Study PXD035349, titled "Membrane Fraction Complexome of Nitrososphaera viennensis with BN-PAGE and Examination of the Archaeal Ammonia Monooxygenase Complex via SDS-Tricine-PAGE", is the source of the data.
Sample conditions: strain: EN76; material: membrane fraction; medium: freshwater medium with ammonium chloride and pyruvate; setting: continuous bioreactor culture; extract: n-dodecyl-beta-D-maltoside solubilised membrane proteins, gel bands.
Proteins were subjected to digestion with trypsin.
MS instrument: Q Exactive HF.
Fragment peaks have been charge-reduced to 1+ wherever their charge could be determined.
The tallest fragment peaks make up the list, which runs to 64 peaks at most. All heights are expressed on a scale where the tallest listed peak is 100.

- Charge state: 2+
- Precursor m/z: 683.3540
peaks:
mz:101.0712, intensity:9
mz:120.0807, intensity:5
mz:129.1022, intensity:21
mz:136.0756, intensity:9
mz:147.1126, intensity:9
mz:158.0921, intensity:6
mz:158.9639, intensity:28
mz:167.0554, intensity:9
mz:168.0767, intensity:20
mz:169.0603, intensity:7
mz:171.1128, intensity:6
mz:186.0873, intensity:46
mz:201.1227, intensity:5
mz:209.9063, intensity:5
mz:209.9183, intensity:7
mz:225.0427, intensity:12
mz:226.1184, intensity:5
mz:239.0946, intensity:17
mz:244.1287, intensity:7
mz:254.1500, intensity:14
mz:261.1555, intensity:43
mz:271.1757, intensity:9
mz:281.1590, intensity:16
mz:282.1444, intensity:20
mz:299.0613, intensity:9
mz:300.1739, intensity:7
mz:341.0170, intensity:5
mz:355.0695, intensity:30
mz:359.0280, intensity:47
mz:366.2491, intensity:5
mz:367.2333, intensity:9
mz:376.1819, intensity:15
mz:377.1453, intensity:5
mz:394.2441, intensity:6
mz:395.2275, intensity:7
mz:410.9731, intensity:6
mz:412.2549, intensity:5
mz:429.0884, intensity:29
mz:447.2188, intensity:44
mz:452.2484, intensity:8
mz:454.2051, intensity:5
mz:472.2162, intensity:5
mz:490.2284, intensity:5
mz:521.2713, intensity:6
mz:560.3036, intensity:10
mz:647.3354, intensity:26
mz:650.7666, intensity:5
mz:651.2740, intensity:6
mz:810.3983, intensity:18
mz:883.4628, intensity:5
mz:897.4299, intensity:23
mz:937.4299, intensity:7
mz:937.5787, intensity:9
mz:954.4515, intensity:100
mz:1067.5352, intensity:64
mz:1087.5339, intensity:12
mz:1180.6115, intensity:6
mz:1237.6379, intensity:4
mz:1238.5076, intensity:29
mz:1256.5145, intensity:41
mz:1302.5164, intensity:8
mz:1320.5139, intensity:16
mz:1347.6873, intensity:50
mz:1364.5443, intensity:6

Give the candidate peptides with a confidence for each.
- QGILGSYSIADNK: confident, 99%

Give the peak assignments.
101.0712 = a1+, 129.1022 = y1-H2O+, 136.0756 = immonium Y, 147.1126 = y1+, 158.0921 = a2+, 168.0767 = b2-H2O+, 169.0603 = b2-NH3+, 171.1128 = internal-GI, 186.0873 = b2+, 201.1227 = internal-SI, 244.1287 = y2-NH3+, 261.1555 = y2+, 271.1757 = a3+, 281.1590 = b3-H2O+, 282.1444 = b3-NH3+, 376.1819 = y3+, 394.2441 = b4-H2O+, 395.2275 = b4-NH3+, 412.2549 = b4+, 447.2188 = y4+, 452.2484 = b5-NH3+, 560.3036 = y5+, 647.3354 = y6+, 810.3983 = y7+, 897.4299 = y8+, 937.4299 = y9-NH3+, 954.4515 = y9+, 1067.5352 = y10+, 1087.5339 = b11-H2O+, 1180.6115 = y11+, 1237.6379 = y12+